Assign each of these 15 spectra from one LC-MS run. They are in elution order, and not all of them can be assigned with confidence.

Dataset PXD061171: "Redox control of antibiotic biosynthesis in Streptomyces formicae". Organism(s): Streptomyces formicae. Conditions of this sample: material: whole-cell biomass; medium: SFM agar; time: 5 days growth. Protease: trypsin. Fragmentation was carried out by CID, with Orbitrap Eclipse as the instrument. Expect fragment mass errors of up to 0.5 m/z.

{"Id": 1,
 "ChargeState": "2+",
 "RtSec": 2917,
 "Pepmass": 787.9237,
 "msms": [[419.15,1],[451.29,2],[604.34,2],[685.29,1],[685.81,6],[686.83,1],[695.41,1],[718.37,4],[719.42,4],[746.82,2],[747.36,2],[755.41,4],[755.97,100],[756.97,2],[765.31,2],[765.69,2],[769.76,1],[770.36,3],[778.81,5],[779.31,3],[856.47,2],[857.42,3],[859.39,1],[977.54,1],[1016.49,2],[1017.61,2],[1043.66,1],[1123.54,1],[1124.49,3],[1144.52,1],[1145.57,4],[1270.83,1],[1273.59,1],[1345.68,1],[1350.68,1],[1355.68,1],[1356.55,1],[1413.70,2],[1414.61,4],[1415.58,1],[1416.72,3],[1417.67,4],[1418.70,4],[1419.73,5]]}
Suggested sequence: [TMTpro]-NLADEEM[Oxidation]K[TMTpro] at M+1 (0.25)
Fragment ions: y1+ at 451.29 | b4+ at 718.37 | y4+ at 856.47

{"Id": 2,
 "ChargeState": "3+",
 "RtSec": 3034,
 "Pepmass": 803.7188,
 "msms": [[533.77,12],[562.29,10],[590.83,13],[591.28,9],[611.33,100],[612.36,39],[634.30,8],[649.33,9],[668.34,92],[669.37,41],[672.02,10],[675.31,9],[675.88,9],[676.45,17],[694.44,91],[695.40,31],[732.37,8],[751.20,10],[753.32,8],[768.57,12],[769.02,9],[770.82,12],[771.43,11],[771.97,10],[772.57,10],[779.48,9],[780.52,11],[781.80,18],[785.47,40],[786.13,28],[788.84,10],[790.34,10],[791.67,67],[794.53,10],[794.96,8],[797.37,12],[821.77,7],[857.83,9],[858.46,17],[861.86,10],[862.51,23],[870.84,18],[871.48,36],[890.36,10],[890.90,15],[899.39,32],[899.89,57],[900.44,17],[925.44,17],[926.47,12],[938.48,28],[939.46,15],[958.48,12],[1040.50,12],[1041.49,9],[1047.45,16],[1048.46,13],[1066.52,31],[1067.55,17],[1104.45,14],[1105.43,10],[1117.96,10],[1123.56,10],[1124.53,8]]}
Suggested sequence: [TMTpro]-SSSGAPFGAGGSTDGAEGPPNGAR at M+1 (0.90)
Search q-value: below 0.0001
Fragment ions: y6+ at 611.33 | y6+ iso1 at 612.36 | b12++ or y14-H2O++ at 634.30 | y7+ at 668.34 | y7+ iso1 at 669.37 | y15++ at 672.02 | b5+ at 694.44 | b5+ iso1 at 695.40 | b15++ at 770.82 | y8+ at 797.37 | y19++ at 857.83 | b18++ at 899.89 | y10+ at 925.44 | y10+ iso1 at 926.47 | b7+ at 938.48 | b7+ iso1 at 939.46 | y11+ at 1040.50 | y11+ iso1 at 1041.49 | b9+ at 1066.52 | b9+ iso1 at 1067.55 | b10+ at 1123.56

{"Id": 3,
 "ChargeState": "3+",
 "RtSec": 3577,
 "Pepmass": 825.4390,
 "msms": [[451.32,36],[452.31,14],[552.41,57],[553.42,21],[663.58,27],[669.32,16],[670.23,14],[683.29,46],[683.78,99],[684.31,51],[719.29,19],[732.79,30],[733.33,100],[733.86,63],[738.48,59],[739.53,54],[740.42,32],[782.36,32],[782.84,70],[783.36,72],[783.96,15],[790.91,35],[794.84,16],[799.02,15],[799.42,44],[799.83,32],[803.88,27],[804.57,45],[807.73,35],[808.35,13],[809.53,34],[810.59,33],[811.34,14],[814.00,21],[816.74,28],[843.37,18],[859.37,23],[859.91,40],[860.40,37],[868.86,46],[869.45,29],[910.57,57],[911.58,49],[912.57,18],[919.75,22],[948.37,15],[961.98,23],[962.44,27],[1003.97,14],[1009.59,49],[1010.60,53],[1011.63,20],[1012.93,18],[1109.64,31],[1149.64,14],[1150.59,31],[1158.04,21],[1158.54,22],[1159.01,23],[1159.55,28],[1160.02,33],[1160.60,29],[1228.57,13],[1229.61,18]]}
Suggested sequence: [TMTpro]-GEVHDEAGEHVVTAWTK[TMTpro] at M+1 (0.99)
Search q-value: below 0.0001
Fragment ions: y1+ at 451.32 | y1+ iso1 at 452.31 | y2+ at 552.41 | y2+ iso1 at 553.42 | b10++ at 683.78 | b11++ at 733.33 | y3+ at 738.48 | b12++ at 782.84 | y4+ at 809.53 | y12++ at 816.74 | b14++ at 868.86 | y5+ at 910.57 | y6+ at 1009.59 | b9+ at 1228.57

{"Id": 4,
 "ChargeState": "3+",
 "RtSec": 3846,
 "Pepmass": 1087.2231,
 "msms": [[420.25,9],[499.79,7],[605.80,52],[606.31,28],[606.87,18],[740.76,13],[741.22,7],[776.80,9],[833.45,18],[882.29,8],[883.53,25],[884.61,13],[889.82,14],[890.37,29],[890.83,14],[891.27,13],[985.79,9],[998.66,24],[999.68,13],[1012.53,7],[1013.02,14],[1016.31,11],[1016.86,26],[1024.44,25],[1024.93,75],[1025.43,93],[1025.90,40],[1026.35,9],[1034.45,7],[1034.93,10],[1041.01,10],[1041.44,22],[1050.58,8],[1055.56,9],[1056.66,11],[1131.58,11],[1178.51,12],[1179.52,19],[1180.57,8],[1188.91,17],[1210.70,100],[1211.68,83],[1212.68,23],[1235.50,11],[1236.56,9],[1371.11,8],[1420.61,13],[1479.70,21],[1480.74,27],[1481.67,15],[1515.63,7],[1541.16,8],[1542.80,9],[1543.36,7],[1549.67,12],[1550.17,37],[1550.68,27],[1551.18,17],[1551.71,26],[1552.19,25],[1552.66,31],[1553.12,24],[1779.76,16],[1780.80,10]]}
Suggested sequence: [TMTpro]-DVFTC[Carbamidomethyl]NHGPFANNPGDPDDK[TMTpro]K[TMTpro] at M+2 (0.55) / [TMTpro]-DVFTC[Carbamidomethyl]NHGPFAN[Deamidated]NPGDPDDK[TMTpro]K[TMTpro] at M+1 (0.30) / [TMTpro]-DVFTC[Carbamidomethyl]NHGPFANN[Deamidated]PGDPDDK[TMTpro]K[TMTpro] at M+1 (0.10) / [TMTpro]-DVFTC[Carbamidomethyl]N[Deamidated]HGPFANNPGDPDDK[TMTpro]K[TMTpro] at M+1 (0.05)
Fragment ions under the best match: b1+ at 420.25 | y3++ at 499.79 | y5++ at 605.80 | b10++ or y8++ at 740.76 | y2+ at 883.53 | y2+ iso1 at 884.61 | b13++ or y11++ at 889.82 | y3+ at 998.66 | y3+ iso1 at 999.68 | y13++ at 1012.53 | b16++ at 1024.93 | y14++ at 1041.01 | b6+ at 1041.44 | b7+ at 1178.51 | y5+ at 1210.70 | y5+ iso1 at 1211.68 | b8+ at 1235.50 | b8+ iso1 at 1236.56 | b10+ or y8+ at 1479.70 | b11+ at 1550.68

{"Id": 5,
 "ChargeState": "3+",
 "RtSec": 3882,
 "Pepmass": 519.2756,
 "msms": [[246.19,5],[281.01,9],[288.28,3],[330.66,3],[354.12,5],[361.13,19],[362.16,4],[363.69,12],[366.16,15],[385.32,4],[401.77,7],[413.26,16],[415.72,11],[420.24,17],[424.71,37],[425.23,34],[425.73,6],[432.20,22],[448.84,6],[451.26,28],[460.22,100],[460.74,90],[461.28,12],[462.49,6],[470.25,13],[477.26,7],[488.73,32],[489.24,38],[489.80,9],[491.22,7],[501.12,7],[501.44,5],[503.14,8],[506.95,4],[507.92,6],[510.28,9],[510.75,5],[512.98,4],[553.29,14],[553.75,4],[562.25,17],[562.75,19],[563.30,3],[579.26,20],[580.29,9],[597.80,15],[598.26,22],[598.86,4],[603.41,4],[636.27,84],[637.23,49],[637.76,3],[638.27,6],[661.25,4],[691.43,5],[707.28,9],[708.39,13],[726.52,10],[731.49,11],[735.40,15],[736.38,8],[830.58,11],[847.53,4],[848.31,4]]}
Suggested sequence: [TMTpro]-ETAELAGFADAR at M+1 (0.99)
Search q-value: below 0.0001
Fragment ions: y2+ at 246.19 | y7++ at 354.12 | y3+ at 361.13 | y3+ iso1 at 362.16 | b5++ at 424.71 | y4+ at 432.20 | b6-H2O++ at 451.26 | b6++ at 460.22 | b7++ at 489.24 | y10++ at 510.75 | b8++ at 562.75 | y5+ at 579.26 | y5+ iso1 at 580.29 | b9++ at 598.26 | y6+ at 636.27 | y7+ at 707.28 | b4+ at 735.40 | b4+ iso1 at 736.38

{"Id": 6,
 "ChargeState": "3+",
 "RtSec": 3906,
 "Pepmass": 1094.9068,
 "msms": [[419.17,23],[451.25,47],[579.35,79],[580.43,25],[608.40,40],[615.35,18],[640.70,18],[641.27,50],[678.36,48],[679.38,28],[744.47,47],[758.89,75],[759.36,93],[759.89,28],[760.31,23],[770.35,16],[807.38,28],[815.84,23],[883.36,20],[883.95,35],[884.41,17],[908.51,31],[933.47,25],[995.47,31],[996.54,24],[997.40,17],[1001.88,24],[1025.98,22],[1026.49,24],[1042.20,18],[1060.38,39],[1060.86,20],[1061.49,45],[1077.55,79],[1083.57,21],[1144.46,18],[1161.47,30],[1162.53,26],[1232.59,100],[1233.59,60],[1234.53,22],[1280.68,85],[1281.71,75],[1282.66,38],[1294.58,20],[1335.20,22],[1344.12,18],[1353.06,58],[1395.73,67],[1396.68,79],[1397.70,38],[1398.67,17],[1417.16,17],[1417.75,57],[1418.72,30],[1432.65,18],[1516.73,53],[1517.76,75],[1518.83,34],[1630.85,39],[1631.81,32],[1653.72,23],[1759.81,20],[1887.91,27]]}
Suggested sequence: [TMTpro]-NPVESTQTAGQ[Deamidated]VLEQDPTSSTEVQK[TMTpro] (0.45) / [TMTpro]-NPVESTQ[Deamidated]TAGQVLEQDPTSSTEVQK[TMTpro] (0.15) / [TMTpro]-NPVESTQTAGQVLEQDPTSSTEVQK[TMTpro] at M+1 (0.15) / [TMTpro]-NPVESTQTAGQVLEQ[Deamidated]DPTSSTEVQK[TMTpro] (0.10)
Fragment ions under the best match: b1+ at 419.17 | y1+ at 451.25 | y2+ at 579.35 | y2+ iso1 at 580.43 | b3+ at 615.35 | y3+ at 678.36 | y3+ iso1 at 679.38 | b4+ at 744.47 | b12++ at 759.36 | y4+ at 807.38 | b13++ at 815.84 | y13++ at 883.95 | y5+ at 908.51 | y14++ at 933.47 | y6+ at 995.47 | y6+ iso1 at 996.54 | b16++ at 1001.88 | y16++ at 1026.49 | y17++ at 1061.49 | b19++ or b8-NH3+ at 1144.46 | b8+ at 1161.47 | b8+ iso1 at 1162.53 | b9+ at 1232.59 | b9+ iso1 at 1233.59 | y9+ at 1280.68 | y9+ iso1 at 1281.71 | b22-H2O++ or b22-NH3++ at 1294.58 | b23-H2O++ or b23-NH3++ at 1344.12 | b23++ at 1353.06 | y10+ at 1395.73 | b24++ at 1417.16 | y24++ at 1432.65 | b12+ at 1517.76 | b12+ iso1 at 1518.83 | b13+ at 1630.85 | b13+ iso1 at 1631.81 | b14+ at 1759.81 | b15+ at 1887.91

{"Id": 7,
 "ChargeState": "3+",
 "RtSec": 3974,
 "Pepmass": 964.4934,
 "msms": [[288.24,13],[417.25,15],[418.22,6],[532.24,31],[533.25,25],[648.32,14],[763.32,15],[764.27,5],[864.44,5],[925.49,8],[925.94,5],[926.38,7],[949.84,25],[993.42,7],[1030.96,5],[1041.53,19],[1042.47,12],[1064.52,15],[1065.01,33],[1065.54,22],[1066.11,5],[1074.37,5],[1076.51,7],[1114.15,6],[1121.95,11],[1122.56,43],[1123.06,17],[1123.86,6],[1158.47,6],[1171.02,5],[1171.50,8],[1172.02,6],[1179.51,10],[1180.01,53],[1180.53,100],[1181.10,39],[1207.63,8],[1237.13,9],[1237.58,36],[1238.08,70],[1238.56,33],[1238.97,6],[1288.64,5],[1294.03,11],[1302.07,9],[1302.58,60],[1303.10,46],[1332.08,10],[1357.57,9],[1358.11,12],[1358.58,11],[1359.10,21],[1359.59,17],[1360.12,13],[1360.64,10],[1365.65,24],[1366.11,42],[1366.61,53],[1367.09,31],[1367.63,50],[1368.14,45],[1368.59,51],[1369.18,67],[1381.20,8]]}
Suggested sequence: [TMTpro]-LDDDTETIVTTQGRPISPDDEIR at M+1 (0.65) / [TMTpro]-LDDDTETIVTTQ[Deamidated]GRPISPDDEIR (0.30)
Fragment ions under the best match: y2+ at 288.24 | y3+ at 417.25 | y4+ at 532.24 | b3+ at 648.32 | b4+ at 763.32 | b4+ iso1 at 764.27 | b5+ at 864.44 | b14++ at 925.49 | y17++ at 949.84 | b6+ at 993.42 | b16++ at 1030.96 | y9+ at 1041.53 | y9+ iso1 at 1042.47 | y19++ at 1064.52 | b17-NH3++ or b17-H2O++ at 1065.54 | b17++ at 1074.37 | b7-H2O+ at 1076.51 | y20++ at 1121.95 | b18++ at 1123.06 | b19++ or y21++ at 1180.01 | b8+ at 1207.63 | y22++ at 1237.13 | b20++ at 1238.08 | b9-H2O+ at 1288.64 | b21++ at 1302.58 | b22++ at 1359.10 | y12-NH3+ at 1365.65

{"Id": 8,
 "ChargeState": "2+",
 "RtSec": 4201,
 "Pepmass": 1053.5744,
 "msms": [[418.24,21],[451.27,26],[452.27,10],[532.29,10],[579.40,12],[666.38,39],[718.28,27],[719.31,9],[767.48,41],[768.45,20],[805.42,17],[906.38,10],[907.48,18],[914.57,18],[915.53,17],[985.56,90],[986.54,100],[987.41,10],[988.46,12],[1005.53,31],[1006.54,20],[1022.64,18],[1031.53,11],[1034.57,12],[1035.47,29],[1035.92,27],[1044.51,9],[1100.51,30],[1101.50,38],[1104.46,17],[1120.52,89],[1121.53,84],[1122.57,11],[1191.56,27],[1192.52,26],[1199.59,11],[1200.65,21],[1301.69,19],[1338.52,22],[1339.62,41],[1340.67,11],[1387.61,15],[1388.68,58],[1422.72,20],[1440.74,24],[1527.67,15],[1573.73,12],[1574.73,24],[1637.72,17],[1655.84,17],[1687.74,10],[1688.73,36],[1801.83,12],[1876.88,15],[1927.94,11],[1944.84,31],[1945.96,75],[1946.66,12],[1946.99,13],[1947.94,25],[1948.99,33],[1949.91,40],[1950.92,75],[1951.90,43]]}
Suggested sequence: [TMTpro]-LNGESTVDAFTSQK[TMTpro] at M+1 (0.95) / [TMTpro]-LN[Deamidated]GESTVDAFTSQK[TMTpro] (0.05)
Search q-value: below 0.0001
Fragment ions under the best match: b1+ at 418.24 | y1+ at 451.27 | y1+ iso1 at 452.27 | b2+ at 532.29 | y2+ at 579.40 | y3+ at 666.38 | b4+ at 718.28 | b4+ iso1 at 719.31 | y4+ at 767.48 | y4+ iso1 at 768.45 | b5+ at 805.42 | b6+ at 906.38 | y5+ at 914.57 | y6+ at 985.56 | b7-NH3+ at 988.46 | b7+ at 1005.53 | b7+ iso1 at 1006.54 | y7+ at 1100.51 | b8+ at 1120.52 | b9+ at 1191.56 | y8+ at 1199.59 | b10+ at 1338.52 | y10+ at 1387.61 | b11-NH3+ at 1422.72 | y12+ at 1573.73 | b13-NH3+ at 1637.72 | y13+ at 1687.74

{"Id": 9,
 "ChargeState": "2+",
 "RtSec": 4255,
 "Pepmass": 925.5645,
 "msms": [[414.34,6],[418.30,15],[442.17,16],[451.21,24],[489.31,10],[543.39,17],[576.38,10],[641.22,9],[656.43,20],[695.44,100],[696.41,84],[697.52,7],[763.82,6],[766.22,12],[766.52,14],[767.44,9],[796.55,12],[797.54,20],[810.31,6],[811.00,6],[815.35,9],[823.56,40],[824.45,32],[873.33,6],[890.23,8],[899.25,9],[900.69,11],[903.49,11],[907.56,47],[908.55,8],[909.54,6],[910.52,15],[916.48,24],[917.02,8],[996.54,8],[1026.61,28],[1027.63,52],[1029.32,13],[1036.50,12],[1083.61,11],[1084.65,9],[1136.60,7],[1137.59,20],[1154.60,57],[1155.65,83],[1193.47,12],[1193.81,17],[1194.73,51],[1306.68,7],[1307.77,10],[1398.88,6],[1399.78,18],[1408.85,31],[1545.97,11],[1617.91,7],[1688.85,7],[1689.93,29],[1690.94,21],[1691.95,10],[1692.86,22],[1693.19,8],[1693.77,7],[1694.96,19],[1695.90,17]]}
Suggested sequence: [TMTpro]-HTIGTIVGAPFK[TMTpro] at M+1 (0.99)
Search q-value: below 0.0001
Fragment ions: a1+ at 414.34 | b1+ at 442.17 | y1+ at 451.21 | b2+ at 543.39 | b3+ at 656.43 | y3+ at 695.44 | y4+ at 766.52 | b5-H2O+ at 796.55 | y5+ at 823.56 | b7+ at 1026.61 | b8+ at 1083.61 | b8+ iso1 at 1084.65 | b9+ at 1154.60 | y9+ at 1193.81 | y10+ at 1306.68 | b11+ at 1398.88

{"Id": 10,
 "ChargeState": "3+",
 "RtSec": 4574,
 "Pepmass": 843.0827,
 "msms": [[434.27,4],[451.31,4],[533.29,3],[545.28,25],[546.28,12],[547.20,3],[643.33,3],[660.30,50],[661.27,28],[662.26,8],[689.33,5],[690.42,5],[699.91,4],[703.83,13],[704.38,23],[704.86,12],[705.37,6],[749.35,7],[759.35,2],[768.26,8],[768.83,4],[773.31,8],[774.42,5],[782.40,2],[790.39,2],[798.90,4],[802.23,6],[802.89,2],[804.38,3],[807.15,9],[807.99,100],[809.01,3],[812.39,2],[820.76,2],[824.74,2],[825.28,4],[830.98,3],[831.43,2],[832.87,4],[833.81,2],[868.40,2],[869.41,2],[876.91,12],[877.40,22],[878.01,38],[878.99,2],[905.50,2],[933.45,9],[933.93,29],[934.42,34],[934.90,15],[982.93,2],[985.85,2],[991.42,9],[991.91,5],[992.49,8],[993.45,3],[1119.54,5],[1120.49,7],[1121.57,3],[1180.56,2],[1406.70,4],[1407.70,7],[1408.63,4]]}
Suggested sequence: [TMTpro]-EVGVDTGGC[Carbamidomethyl]NIQFAIDPTDGR at M+2 (0.99)
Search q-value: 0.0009
Fragment ions: b1+ at 434.27 | b2+ at 533.29 | y5+ at 545.28 | y5+ iso1 at 546.28 | y6-NH3+ at 643.33 | y6+ at 660.30 | y6+ iso1 at 661.27 | b4+ at 689.33 | b11++ at 703.83 | b12++ at 768.26 | y7+ at 773.31 | y7+ iso1 at 774.42 | y14++ at 782.40 | b5+ at 804.38 | b14++ at 876.91 | b6+ at 905.50 | b15++ at 933.93 | a7+ at 934.42 | y9+ at 991.42 | y10+ at 1119.54 | b11+ at 1406.70

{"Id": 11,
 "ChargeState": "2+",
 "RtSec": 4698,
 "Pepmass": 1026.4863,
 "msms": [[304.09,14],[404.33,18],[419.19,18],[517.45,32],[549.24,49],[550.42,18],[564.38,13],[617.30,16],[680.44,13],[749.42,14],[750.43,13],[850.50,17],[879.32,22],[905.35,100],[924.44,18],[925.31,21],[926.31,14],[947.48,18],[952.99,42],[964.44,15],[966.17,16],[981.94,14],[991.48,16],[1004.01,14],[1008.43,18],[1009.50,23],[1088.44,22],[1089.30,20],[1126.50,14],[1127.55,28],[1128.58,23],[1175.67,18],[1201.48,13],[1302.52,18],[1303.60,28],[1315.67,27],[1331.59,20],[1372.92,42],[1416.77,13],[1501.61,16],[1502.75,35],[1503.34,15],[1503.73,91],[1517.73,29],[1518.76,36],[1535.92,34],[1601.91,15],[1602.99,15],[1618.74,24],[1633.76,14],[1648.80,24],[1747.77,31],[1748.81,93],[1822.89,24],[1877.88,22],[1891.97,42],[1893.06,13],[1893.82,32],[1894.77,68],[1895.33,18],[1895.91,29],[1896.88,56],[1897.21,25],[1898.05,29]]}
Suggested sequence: [TMTpro]-EDSLTLYGFADDDER at M+2 (0.35)
Fragment ions: y2+ at 304.09 | y3+ at 419.19 | b2+ at 549.24 | b2+ iso1 at 550.42 | b4+ at 749.42 | b5+ at 850.50 | y8+ at 924.44 | b7+ at 1126.50 | y13+ at 1501.61

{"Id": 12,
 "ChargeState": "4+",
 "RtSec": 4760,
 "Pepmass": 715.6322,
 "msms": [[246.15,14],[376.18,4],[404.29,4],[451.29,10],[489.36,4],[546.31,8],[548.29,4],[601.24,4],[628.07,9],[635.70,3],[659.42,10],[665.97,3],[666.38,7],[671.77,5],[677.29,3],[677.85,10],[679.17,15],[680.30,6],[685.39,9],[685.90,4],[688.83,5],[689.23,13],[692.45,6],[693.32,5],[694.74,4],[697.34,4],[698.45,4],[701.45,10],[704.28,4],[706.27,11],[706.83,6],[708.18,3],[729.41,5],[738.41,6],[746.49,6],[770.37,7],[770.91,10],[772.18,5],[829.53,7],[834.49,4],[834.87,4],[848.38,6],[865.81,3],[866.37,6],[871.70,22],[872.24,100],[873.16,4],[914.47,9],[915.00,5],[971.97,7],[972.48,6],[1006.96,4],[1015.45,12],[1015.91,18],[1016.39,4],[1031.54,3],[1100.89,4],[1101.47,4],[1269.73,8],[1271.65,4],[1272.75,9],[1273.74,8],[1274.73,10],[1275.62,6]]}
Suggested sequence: [TMTpro]-AIGLGLSDC[Carbamidomethyl]QGLVHRPGYLWDAR at M+1 (0.99)
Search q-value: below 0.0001
Fragment ions: y2+ at 246.15 | b1+ at 376.18 | b3+ at 546.31 | b15+++ at 628.07 | b4+ at 659.42 | y11++ at 685.39 | b11++ at 689.23 | y13++ at 770.91 | b6+ at 829.53 | y14++ at 834.49 | b21+++ at 872.24 | y15++ at 914.47 | y16++ at 971.97 | y17++ at 1015.91 | b8+ at 1031.54

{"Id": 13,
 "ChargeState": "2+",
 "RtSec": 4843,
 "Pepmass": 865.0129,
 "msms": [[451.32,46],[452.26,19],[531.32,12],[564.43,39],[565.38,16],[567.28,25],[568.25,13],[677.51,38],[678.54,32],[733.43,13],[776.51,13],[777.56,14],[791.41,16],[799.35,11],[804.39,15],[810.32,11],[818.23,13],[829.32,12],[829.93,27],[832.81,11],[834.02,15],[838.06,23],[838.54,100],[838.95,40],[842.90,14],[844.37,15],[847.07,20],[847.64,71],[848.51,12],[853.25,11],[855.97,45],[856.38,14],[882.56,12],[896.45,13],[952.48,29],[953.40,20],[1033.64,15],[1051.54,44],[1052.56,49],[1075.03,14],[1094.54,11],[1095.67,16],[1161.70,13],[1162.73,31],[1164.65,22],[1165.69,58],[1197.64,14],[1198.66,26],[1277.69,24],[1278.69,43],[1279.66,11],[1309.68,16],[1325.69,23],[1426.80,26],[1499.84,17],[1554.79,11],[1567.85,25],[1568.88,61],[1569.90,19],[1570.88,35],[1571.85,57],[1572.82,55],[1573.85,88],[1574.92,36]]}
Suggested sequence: [TMTpro]-FDENAAVILK[TMTpro] at M+1 (0.80) / [TMTpro]-FDEN[Deamidated]AAVILK[TMTpro] (0.15)
Fragment ions under the best match: y1+ at 451.32 | b1+ at 452.26 | y2+ at 564.43 | y2+ iso1 at 565.38 | b2+ at 567.28 | y3+ at 677.51 | y4+ at 776.51 | b4+ at 810.32 | y5+ at 847.64 | y5+ iso1 at 848.51 | b6+ at 952.48 | b6+ iso1 at 953.40 | b7+ at 1051.54 | y8+ at 1161.70 | b8+ at 1164.65 | b9+ at 1277.69

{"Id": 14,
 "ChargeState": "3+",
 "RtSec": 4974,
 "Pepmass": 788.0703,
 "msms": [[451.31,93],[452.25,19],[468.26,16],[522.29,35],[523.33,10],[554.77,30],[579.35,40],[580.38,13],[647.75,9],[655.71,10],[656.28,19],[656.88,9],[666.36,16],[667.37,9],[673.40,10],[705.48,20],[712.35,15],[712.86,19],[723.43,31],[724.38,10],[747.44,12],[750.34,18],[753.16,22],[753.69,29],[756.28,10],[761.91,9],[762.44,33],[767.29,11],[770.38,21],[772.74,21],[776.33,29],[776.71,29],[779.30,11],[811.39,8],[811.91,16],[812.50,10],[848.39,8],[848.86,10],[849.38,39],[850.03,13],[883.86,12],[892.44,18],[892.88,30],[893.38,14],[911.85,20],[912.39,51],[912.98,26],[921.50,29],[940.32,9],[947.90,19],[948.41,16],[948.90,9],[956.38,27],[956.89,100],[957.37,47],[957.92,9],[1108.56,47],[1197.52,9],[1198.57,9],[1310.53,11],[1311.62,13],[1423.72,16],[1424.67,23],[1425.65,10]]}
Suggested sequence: [TMTpro]-SDGC[Carbamidomethyl]VDIGGRSDTQSAK[TMTpro] at M+1 (0.98)
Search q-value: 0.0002
Fragment ions: y1+ at 451.31 | y1+ iso1 at 452.25 | y2+ at 522.29 | y2+ iso1 at 523.33 | b8++ at 554.77 | y10++ at 656.28 | y11++ at 712.86 | b12++ at 762.44 | y12++ at 770.38 | y13-NH3++ at 811.39 | b16++ at 956.38 | b8+ at 1108.56 | y10+ at 1310.53 | y11+ at 1423.72

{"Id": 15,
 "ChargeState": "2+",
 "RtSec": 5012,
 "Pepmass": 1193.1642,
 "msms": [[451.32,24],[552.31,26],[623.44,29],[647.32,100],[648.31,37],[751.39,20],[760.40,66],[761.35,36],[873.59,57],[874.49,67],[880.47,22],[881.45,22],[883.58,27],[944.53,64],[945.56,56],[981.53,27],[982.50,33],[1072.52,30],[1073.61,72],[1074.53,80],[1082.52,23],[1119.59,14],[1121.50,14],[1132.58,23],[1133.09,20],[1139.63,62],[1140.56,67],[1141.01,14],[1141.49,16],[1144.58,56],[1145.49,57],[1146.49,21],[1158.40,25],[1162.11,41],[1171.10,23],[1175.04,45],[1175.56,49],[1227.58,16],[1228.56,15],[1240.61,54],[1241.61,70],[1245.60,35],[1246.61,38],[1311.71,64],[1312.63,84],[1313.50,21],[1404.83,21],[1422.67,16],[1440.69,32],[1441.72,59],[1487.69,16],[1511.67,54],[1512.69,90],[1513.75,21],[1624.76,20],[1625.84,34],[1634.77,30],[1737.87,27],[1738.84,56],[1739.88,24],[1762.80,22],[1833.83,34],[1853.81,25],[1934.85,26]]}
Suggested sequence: [TMTpro]-NLDLLAEATGTTEQATK[TMTpro] at M+1 (0.75) / [TMTpro]-N[Deamidated]LDLLAEATGTTEQATK[TMTpro] (0.25)
Fragment ions under the best match: y1+ at 451.32 | y2+ at 552.31 | y3+ at 623.44 | b3+ at 647.32 | b3+ iso1 at 648.31 | y4+ at 751.39 | b4+ at 760.40 | b4+ iso1 at 761.35 | b5+ at 873.59 | y5+ at 880.47 | b6+ at 944.53 | y6+ at 981.53 | b7+ at 1073.61 | y7+ at 1082.52 | y8-H2O+ at 1121.50 | y8+ at 1139.63 | b8+ at 1144.58 | b9-H2O+ at 1227.58 | b9-H2O+ iso1 at 1228.56 | y9+ at 1240.61 | b9+ at 1245.60 | y10+ at 1311.71 | y11-H2O+ at 1422.67 | y11+ at 1440.69 | b12-NH3+ at 1487.69 | y12+ at 1511.67 | y13+ at 1624.76 | y14+ at 1737.87